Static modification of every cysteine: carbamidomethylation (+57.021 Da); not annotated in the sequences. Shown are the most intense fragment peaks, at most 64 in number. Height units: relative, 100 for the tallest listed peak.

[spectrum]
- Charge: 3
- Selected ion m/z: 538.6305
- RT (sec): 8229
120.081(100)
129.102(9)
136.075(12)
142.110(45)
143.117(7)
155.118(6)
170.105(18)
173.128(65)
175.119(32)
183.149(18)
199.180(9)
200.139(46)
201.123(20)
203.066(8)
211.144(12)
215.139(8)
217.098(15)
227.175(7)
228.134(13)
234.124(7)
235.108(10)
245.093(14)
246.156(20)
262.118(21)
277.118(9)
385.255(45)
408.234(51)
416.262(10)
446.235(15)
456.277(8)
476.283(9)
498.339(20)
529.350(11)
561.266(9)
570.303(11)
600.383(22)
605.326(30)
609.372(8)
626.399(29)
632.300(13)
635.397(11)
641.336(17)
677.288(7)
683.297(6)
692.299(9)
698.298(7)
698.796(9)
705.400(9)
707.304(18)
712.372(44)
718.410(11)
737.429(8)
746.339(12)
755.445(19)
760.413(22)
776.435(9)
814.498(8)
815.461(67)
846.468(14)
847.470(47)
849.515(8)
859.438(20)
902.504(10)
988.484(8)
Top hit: LRQGDAAFEQLPIR
Estimated probability: 0.99
Alternatives: nothing close
Calculated monoisotopic mass: 1612.8685 Da
Error: +0.7 ppm
Share of listed intensity explained: 30%
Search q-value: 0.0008
Order taken from the database: L1-D5, P12-I13
Matched peaks: {"120.081": "imm(F)", "175.119": "y(1)", "385.255": "y(3)", "498.339": "y(4)", "570.303": "b(5)", "609.372": "y(5)-NH3", "626.399": "y(5)", "641.336": "b(6)", "712.372": "b(7)", "737.429": "y(6)-H2O", "755.445": "y(6)", "859.438": "b(8)", "902.504": "y(7)", "988.484": "b(9)"}

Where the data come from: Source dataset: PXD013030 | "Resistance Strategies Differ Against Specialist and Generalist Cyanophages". Sample conditions: organism: Synechococcus; treatment: cyanophage infection. The proteins were cleaved with trypsin. Spectra were acquired by HCD fragmentation; the instrument was Q Exactive.